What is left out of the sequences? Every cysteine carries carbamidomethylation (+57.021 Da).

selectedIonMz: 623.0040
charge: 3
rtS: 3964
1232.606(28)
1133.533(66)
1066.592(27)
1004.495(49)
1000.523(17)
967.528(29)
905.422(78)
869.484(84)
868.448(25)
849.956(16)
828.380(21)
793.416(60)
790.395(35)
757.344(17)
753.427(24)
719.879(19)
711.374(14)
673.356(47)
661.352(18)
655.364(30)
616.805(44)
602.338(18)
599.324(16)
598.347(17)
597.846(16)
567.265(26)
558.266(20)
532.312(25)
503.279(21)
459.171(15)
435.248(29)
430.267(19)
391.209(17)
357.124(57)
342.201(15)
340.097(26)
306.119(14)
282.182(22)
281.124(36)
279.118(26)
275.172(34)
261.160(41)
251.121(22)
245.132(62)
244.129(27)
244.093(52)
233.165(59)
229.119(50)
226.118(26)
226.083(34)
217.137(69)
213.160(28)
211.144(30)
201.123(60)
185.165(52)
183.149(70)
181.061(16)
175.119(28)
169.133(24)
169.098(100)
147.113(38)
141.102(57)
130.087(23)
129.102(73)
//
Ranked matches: {"APIFEDKVVDHIVEGAK": "near certain"}
Modifications: none
Molecular formula: C85H135N21O26
Error: +0.8 ppm
Intensity explained: 33%
Backbone bonds with an ion: 13 of 16
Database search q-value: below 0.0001
Species: Paracoccus denitrificans
Measured neutral mass: 1865.990 Da
Order taken from the database: H11-I12, V13-E14, G15-A16
Annotation:
y(1)-H2O+: 129.102
y(1)-NH3+: 130.087
a(2)+: 141.102
y(1)+: 147.113
b(2)+: 169.098
y(2)-NH3+: 201.123
y(3)+: 275.172
b(3)+: 282.182
internal IVE: 342.201
y(5)+: 503.279
y(11)++: 597.846
y(11)++ 13C: 598.347
y(16)+++: 599.324
y(12)++: 655.364
y(13)-NH3++: 711.374
y(13)++: 719.879
y(7)+: 753.427
y(14)++: 793.416
y(15)++: 849.956
y(8)+: 868.448
y(9)+: 967.528
y(10)+: 1066.592

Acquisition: Sample species: Paracoccus denitrificans PD1222. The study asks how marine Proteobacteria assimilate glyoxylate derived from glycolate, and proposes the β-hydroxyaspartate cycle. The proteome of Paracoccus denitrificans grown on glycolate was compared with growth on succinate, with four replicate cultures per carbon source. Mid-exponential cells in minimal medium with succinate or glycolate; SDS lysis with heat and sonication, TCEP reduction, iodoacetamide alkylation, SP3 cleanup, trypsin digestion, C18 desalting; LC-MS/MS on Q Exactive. The sample: strain: PD1222; material: cells; time: mid-exponential phase; extract: SDS lysate, tryptic peptides (SP3). The digest was prepared with trypsin. Analysis was carried out on Q Exactive.